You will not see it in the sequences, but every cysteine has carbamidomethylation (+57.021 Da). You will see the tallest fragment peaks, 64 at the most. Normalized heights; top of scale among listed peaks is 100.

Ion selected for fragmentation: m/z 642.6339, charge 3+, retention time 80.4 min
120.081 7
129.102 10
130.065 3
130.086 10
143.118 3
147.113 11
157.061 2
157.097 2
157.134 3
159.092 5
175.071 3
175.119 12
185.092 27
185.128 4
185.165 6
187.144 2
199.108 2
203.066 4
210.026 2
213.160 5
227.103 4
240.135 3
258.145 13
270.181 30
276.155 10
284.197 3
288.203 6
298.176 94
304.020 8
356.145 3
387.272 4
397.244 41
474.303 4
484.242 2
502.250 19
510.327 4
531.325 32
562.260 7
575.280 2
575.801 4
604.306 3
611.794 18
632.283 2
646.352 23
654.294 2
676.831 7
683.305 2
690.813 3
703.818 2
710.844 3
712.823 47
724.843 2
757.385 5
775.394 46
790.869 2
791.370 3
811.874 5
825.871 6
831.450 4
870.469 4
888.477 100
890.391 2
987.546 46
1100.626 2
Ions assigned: 147.113 -> y_1 +K, 276.155 -> y_2 +E, 502.250 -> y_4 +PE, 654.294 -> y_11^2, 575.280 -> y_15^3, 203.066 -> b_2 +SD, 129.102 -> y_1-18, 130.086 -> y_1-17, 258.145 -> y_2-18, 484.242 -> y_4-18, 175.071 -> a_2, 120.081 -> immonium F
Likeliest peptide: SDVGFLPPFPTLDPEEK, carrying a calcium ion in place of two protons (+37.947 Da) at an undetermined site, probability 40%
Measured neutral mass: 1924.880 Da

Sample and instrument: The sample analysed here came from Homo sapiens. Conditions of this sample: material: oocyte (single cell); time: metaphase II; treatment: in vitro maturation. The protease used was trypsin. The peptide ions were fragmented by HCD; the mass spectrometer was Q Exactive HF.